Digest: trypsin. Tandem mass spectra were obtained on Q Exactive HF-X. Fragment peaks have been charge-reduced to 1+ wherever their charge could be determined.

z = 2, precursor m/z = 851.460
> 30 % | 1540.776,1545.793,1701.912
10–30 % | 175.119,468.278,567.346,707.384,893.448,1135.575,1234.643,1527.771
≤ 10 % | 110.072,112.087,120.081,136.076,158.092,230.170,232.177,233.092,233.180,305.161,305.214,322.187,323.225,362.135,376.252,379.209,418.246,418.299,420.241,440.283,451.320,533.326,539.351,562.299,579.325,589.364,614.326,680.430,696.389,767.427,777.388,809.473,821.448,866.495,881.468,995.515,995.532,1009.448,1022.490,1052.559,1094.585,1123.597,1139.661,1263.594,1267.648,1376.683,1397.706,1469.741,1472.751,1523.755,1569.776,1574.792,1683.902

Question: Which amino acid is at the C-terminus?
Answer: R (arginine).

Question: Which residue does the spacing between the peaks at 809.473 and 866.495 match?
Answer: Measured gap 57.022 versus residue mass 57.021: a match to glycine (G).

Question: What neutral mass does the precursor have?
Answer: The m/z less the proton mass (1.00728), all multiplied by 2, is 1700.905 Da.

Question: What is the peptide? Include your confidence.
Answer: (tmtpro)-YVLEGEGAGSLFR (99%)

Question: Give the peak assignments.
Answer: 112.087 -> imm. R-NH3, 120.081 -> imm. F, 136.076 -> imm. Y, 158.092 -> y1-NH3, 175.119 -> y1, 305.161 -> y2-NH3, 305.214 -> tag ion, 322.187 -> y2, 418.246 -> y3-NH3, 440.283 -> a1, 468.278 -> b1, 539.351 -> a2, 562.299 -> y5-NH3, 567.346 -> b2, 579.325 -> y5, 680.430 -> b3, 707.384 -> y7, 809.473 -> b4, 866.495 -> b5, 893.448 -> y9, 995.532 -> b6, 1022.490 -> y10, 1052.559 -> b7, 1123.597 -> b8, 1135.575 -> y11, 1234.643 -> y12, 1267.648 -> b10, 1701.912 -> parent

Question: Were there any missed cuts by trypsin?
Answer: It has none.

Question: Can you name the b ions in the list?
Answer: b1, b2, b3, b4, b5, b6, b7, b8 and b10.

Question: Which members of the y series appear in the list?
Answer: y1, y2, y5, y7, y9, y10, y11 and y12.

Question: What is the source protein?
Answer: Cadherin-5 (CDH5, A0A9F5MT45), residues 75 to 87.